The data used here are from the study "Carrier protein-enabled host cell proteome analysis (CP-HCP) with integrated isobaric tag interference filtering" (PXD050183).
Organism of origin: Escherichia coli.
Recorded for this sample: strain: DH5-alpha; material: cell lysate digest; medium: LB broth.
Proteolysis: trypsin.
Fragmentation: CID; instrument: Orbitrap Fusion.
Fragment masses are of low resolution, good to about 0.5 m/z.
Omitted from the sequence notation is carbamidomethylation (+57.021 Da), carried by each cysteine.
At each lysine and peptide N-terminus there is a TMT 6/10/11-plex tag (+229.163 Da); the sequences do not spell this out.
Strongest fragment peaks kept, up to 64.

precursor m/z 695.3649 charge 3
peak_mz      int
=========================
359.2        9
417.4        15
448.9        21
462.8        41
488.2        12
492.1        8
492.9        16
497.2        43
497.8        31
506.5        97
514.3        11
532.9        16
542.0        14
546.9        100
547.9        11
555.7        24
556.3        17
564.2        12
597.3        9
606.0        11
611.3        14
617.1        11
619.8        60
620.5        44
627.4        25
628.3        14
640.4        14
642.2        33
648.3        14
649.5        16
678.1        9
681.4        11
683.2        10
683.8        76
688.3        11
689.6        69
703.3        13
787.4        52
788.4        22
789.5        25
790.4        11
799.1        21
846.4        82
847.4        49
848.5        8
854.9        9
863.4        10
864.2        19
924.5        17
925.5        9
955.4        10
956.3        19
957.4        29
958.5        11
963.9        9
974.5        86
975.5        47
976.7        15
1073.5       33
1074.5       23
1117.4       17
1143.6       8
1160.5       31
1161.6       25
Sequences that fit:
#1 QVGLCHSVQGTAEELAR - 99%
Mods: only the fixed ones | Theoretical neutral mass: 2083.0683 Da | Precursor error: +2.2 ppm | Matched intensity: 66% | Source protein: Alpha-galactosidase (melA, P06720) | Precursor neutral mass: 2083.073 Da | Order taken from the database: V2-G3, L15-A16
Peak annotations:
359.2  y3
488.2  y4
617.1  y5
688.3  y6
789.5  y7
846.4  y8
974.5  y9
1073.5  y10
1160.5  y11
649.5  y12^2+
864.2  y16^2+
514.3  b3
627.4  b4
787.4  b5
924.5  b6
462.8  b6^2+
506.5  b7^2+
555.7  b8^2+
619.8  b9^2+
648.3  b10^2+
799.1  b13^2+
863.4  b14^2+
955.4  b16^2+
1143.6  y11-NH3
546.9  b8-H2O^2+
689.6  precursor-H2O^3+
628.3  b4 13C
788.4  b5 13C
790.4  y7 13C
847.4  y8 13C
925.5  b6 13C
975.5  y9 13C
1074.5  y10 13C
1161.6  y11 13C